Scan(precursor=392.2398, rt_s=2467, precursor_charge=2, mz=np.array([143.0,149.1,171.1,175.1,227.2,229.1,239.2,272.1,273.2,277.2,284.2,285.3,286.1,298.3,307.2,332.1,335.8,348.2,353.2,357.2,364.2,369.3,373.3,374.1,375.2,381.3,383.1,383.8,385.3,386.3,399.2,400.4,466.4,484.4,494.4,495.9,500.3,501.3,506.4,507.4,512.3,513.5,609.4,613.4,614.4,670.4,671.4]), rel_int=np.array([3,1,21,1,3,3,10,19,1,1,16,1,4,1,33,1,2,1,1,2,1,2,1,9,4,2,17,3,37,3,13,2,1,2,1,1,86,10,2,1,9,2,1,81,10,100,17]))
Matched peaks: y6 (670.4), y4 (500.3), y5 (613.4), y3 (385.3), y5 2+ (307.2), b2 (171.1), y2 (272.1), precursor-H2O 2+ (383.1), y6 isotope (671.4), b3 (284.2), b4 (399.2), y4 isotope (501.3), y5 isotope (614.4), b5 (512.3), y3 isotope (386.3), a2 (143.0), a5 (484.4), b4-H2O (381.3), b5 isotope (513.5), y6 2+ (335.8), b4 isotope (400.4), b6 (609.4)
Peptide call: IGLDLPR
Est. probability: 99%
Modified residues: none; Formula: C35H62N10O10; Theoretical neutral mass: 782.4650 Da; Precursor mass error: +0.0 ppm; Backbone bonds with an ion: 6 of 6; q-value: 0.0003; Measured neutral mass: 782.465 Da; Stretches of unproven order: none

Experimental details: The peptides come from proteins digested with trypsin. Fragmentation by CID; spectra measured on LTQ Orbitrap Velos. MS2 resolution: low (0.5 m/z tolerance).